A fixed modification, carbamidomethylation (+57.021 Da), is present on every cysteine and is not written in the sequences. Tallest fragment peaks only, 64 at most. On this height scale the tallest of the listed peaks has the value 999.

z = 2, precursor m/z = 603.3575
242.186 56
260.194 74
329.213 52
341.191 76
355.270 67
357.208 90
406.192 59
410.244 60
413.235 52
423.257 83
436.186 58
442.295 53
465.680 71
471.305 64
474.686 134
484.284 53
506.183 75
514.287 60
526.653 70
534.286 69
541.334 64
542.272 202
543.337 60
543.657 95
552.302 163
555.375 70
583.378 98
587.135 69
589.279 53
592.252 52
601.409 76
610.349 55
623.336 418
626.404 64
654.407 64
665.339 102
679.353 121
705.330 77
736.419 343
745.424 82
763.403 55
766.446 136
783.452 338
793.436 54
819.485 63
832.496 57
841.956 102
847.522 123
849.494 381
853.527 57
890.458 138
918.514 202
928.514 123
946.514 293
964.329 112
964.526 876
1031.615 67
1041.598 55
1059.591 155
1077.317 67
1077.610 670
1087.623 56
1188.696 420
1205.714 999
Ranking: {"KLDLLAEYLK": "99%"}
Mods: none
Precursor mass error: -5.2 ppm
Matched intensity: 48%
Cleavages seen: 9 of 9
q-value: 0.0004
Precursor neutral mass: 1204.700 Da
Identified fragments:
242.186 56 b2
260.194 74 y2
329.213 52 a3
341.191 76 none
355.270 67 none
357.208 90 b3
406.192 59 int(EYL)
410.244 60 none
413.235 52 int(DLLA)
423.257 83 y3
436.186 58 none
442.295 53 none
465.680 71 none
471.305 64 none
474.686 134 none
484.284 53 none
506.183 75 none
514.287 60 none
526.653 70 none
534.286 69 y4-H2O
541.334 64 none
542.272 202 none
543.337 60 none
543.657 95 none
552.302 163 y4
555.375 70 none
583.378 98 b5
587.135 69 none
589.279 53 none
592.252 52 none
601.409 76 none
610.349 55 none
623.336 418 y5
626.404 64 none
654.407 64 b6
665.339 102 none
679.353 121 none
705.330 77 none
736.419 343 y6
745.424 82 none
763.403 55 none
766.446 136 none
783.452 338 b7
793.436 54 none
819.485 63 none
832.496 57 none
841.956 102 none
847.522 123 none
849.494 381 y7
853.527 57 none
890.458 138 none
918.514 202 none
928.514 123 b8-H2O
946.514 293 b8
964.329 112 none
964.526 876 y8
1031.615 67 none
1041.598 55 b9-H2O
1059.591 155 b9
1077.317 67 none
1077.610 670 y9
1087.623 56 none
1188.696 420 none
1205.714 999 none

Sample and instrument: Enzyme used for proteolysis: trypsin. Analysis was carried out on timsTOF Pro.